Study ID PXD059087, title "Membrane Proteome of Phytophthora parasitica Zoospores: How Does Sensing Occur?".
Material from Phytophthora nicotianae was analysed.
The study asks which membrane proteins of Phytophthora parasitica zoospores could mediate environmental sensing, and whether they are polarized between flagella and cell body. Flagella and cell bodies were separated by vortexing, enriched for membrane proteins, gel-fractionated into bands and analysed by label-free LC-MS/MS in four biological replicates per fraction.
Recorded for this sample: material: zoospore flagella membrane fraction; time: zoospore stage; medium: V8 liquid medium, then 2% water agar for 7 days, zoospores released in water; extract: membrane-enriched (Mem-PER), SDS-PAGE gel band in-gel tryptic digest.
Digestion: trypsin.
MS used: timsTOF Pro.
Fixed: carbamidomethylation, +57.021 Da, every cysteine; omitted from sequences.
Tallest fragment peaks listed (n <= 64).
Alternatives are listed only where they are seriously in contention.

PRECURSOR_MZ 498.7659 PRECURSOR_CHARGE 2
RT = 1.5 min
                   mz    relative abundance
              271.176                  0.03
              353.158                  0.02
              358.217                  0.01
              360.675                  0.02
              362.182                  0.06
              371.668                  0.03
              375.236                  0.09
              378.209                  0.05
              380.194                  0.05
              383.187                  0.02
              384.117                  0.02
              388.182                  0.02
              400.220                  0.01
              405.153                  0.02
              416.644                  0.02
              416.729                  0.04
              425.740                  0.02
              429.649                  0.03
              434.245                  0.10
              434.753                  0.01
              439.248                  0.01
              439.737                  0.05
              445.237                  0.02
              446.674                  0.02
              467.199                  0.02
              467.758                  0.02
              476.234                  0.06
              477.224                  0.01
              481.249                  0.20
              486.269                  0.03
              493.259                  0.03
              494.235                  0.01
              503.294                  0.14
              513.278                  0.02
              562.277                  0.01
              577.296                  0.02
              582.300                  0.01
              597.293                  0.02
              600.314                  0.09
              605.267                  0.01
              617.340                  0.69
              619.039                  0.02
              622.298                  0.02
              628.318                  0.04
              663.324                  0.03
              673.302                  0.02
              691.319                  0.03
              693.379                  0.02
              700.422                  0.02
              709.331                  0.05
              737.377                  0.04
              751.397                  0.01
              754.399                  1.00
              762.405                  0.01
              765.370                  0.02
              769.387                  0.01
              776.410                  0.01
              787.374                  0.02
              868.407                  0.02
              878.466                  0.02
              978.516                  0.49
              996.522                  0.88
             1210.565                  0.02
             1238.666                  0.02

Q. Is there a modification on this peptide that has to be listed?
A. No, nothing to report.

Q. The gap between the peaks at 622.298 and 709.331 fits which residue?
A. gap=87.033; residue=serine (S); residue mass=87.032

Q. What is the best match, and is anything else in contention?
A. ELHNQSLR [secure]

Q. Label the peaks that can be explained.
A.
y2-NH3: 271.176
b3-H2O: 362.182
y3: 375.236
b3: 380.194
y7++: 434.245
int HNQS: 467.199
b4-H2O: 476.234
y4-NH3: 486.269
b4: 494.235
y4: 503.294
y5-NH3: 600.314
b5-NH3: 605.267
y5: 617.340
b5: 622.298
b6-H2O: 691.319
b6: 709.331
y6-NH3: 737.377
y6: 754.399
prec: 996.522

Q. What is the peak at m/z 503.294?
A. The annotation at m/z 503.294 is y4, which stands for the last 4 residues (QSLR), charge 1+.

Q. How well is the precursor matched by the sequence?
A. Calculation gives m/z 498.7647, hence an error of +2.4 ppm.